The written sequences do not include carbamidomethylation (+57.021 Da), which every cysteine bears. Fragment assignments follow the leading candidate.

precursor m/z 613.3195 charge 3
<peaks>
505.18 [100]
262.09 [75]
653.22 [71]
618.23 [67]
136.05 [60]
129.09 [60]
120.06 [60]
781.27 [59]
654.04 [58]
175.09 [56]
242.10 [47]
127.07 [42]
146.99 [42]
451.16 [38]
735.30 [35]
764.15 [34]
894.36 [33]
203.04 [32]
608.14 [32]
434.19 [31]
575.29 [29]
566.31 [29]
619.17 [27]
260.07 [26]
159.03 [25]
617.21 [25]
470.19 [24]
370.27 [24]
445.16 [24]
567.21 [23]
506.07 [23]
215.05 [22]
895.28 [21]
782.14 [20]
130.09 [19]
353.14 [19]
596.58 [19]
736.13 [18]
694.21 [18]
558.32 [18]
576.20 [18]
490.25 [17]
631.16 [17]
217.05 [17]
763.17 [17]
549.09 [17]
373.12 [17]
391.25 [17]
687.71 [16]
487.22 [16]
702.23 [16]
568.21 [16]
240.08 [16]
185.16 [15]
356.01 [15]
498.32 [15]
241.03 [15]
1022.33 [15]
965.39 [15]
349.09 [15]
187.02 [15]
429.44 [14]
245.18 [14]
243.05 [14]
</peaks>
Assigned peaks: 175.09 [y1 +R], 262.09 [y2 +S], 434.19 [y4 +GD], 505.18 [y5 +A], 618.23 [y6 +I], 490.25 [b5], 487.22 [y5-H2O], 129.09 [a2], 349.09 [a4], 575.29 [a6], 120.06 [imm. F], 136.05 [imm. Y], 506.07 [y5 M+1], 619.17 [y6 M+1]
ID: VGGYILGEFGNLIAGDSR (prob. 0.90)
Mods: none; Calculated monoisotopic mass: 1836.9370 Da; Share of listed intensity explained: 34%; Measured neutral mass: 1836.937 Da; Order taken from the database: V1-I5, L6-L12, G15-D16

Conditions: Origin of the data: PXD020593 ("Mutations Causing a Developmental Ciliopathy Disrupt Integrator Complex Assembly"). The study covers Drosophila melanogaster and Homo sapiens. Recorded for this sample: strain: S2. The proteins had been digested by trypsin. Analysis was carried out on Orbitrap Fusion. Expect fragment mass errors of up to 0.5 m/z.